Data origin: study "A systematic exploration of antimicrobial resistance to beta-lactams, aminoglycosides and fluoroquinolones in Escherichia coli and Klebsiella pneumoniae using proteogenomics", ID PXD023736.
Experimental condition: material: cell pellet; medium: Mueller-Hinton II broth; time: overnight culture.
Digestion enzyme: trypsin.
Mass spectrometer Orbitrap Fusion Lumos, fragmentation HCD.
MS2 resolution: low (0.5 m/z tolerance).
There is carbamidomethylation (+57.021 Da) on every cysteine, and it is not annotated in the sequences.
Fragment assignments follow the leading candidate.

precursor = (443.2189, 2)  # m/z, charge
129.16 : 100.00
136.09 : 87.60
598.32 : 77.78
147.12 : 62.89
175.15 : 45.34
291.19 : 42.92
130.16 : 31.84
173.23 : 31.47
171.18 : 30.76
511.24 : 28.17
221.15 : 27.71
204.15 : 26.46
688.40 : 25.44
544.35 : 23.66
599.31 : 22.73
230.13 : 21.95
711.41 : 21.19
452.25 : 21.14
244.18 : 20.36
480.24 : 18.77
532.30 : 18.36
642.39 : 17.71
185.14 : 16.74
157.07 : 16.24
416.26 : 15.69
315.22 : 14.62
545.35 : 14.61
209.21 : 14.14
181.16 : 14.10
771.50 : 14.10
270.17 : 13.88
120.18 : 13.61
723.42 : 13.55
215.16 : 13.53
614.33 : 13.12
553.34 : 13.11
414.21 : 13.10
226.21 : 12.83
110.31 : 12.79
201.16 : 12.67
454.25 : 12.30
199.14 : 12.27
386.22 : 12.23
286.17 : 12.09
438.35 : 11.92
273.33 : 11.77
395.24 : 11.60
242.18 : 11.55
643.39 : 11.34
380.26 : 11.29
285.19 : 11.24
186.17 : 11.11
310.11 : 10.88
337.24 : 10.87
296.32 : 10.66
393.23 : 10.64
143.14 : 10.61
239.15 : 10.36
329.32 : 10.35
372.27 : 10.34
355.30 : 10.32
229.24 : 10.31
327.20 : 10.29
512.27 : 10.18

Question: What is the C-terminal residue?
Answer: That is lysine (K).

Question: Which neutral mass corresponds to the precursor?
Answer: M = (m/z − 1.00728) × 2 = 884.423 Da.

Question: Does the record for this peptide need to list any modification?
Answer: None.

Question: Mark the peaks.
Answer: 129.16 y1-H2O, 136.09 Y immonium, 598.32 y6, 147.12 y1 or a2, 175.15 b2, 291.19 y3, 511.24 y5, 204.15 y2, 599.31 y6 iso1, 711.41 y7, 157.07 b2-H2O, 270.17 b3-H2O, 414.21 b5-H2O, 454.25 y4, 512.27 y5 iso1

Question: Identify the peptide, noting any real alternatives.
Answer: SSISGYSGK
Estimated confidence: 99%

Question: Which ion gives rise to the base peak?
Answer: Ion y1-H2O is the peak at m/z 129.16: the last residue (K), charge 1+ after loss of water.

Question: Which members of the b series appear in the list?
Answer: b2.